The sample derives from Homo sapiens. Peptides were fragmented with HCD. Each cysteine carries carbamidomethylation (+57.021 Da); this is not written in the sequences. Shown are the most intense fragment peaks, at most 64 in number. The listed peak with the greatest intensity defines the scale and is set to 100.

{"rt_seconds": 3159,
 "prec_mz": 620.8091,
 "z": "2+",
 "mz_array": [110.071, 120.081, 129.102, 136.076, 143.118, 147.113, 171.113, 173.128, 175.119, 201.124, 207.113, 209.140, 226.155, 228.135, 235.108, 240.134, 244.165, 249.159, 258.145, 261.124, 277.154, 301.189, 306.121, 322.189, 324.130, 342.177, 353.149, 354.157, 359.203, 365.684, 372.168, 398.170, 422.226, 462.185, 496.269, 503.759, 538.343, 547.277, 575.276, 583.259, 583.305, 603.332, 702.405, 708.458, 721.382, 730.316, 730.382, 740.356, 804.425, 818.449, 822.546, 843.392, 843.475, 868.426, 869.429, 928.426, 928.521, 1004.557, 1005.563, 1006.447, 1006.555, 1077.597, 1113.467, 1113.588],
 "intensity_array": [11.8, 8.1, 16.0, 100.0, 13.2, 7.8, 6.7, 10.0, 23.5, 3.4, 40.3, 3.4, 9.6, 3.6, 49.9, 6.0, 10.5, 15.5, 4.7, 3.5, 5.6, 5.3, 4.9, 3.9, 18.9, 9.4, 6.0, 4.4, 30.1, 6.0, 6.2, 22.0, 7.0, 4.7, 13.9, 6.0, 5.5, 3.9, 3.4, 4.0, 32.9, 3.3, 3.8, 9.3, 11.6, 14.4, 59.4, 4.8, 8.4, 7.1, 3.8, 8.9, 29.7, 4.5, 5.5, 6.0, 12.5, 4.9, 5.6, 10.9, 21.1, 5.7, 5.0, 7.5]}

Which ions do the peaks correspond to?
175.119: y1+
359.203: y3+
496.269: y4+
365.684: y6++
422.226: y7++
503.759: y8++
235.108: b2+
398.170: b3+
342.177: y3-NH3+
207.113: a2+
249.159: internal YL-CO
277.154: internal YL
354.157: internal FSH-H2O
372.168: internal FSH
110.071: imm H
120.081: imm F
136.076: imm Y

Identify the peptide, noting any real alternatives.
{"YAYLFSHPSR": "firm, 99%"}

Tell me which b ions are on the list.
b2 and b3.

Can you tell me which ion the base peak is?
The signal at m/z 136.076 corresponds to imm Y, namely the immonium ion of tyrosine.

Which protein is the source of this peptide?
Bile salt-activated lipase (CEL, P19835), residues 434 to 443.

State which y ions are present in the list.
y1, y3, y4, y6, y7 and y8.